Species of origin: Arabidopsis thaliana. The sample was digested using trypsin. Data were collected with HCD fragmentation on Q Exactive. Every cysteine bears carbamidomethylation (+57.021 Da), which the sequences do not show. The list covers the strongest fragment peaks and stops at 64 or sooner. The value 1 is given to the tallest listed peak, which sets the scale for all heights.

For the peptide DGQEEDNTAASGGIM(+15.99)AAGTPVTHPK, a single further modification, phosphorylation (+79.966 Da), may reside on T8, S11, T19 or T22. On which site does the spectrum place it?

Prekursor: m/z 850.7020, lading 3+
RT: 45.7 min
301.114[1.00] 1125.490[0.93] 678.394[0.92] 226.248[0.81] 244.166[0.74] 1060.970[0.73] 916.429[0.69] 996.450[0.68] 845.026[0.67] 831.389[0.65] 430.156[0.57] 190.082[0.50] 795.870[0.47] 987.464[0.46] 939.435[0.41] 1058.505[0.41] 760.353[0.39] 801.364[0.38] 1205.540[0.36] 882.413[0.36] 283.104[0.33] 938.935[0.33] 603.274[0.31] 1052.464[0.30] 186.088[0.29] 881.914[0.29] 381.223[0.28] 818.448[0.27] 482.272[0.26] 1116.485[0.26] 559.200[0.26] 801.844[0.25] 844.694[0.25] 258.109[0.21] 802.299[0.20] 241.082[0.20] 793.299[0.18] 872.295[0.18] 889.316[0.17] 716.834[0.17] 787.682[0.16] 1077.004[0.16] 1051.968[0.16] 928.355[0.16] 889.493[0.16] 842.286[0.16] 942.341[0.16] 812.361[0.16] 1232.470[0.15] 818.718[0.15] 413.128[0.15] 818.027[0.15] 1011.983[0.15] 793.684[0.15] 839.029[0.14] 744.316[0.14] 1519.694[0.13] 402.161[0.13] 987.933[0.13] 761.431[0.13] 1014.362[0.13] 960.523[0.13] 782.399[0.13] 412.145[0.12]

The modification sits at T19, so the peptide is DGQEEDNTAASGGIM(+15.99)AAGT(+79.97)PVTHPK. y4 at 482.272 and y6 at 678.394: consistent with T19, not with T22. The modification must be on T19, not on S11, to fit y8 at 916.429, y9 at 987.464 and y10 at 1058.505. T19, not T8, is consistent with y16^2 at 795.870, y17^2 at 831.389 and y8 at 916.429.

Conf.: 99%
Peak labels:
186.088 → internal GQ
244.166 → y2
258.109 → internal QE
283.104 → b3-H2O
301.114 → b3
381.223 → y3
402.161 → a4
412.145 → b4-H2O
413.128 → b4-NH3
430.156 → b4
482.272 → y4
559.200 → b5
603.274 → y11^2
678.394 → y6
716.834 → y14^2
760.353 → y15^2
761.431 → y7-H3PO4
782.399 → y17-H3PO4^2
795.870 → y16^2
812.361 → y24^3
818.448 → y8-H3PO4
831.389 → y17^2
844.694 → prec-H2O^3
845.026 → prec-NH3^3
872.295 → b8-NH3
881.914 → y18^2
882.413 → y18^2 iso1
889.316 → b8
889.493 → y9-H3PO4
916.429 → y8
938.935 → y19^2
939.435 → y19^2 iso1
942.341 → b9-H2O
960.523 → y10-H3PO4
987.464 → y9
987.933 → y20-NH3^2
996.450 → y20^2
1011.983 → y21-H3PO4^2
1014.362 → b10-NH3
1051.968 → y21-H2O^2
1052.464 → y21-NH3^2
1058.505 → y10
1060.970 → y21^2
1116.485 → y22-H2O^2
1125.490 → y22^2
1205.540 → y11
1232.470 → b13
1519.694 → y15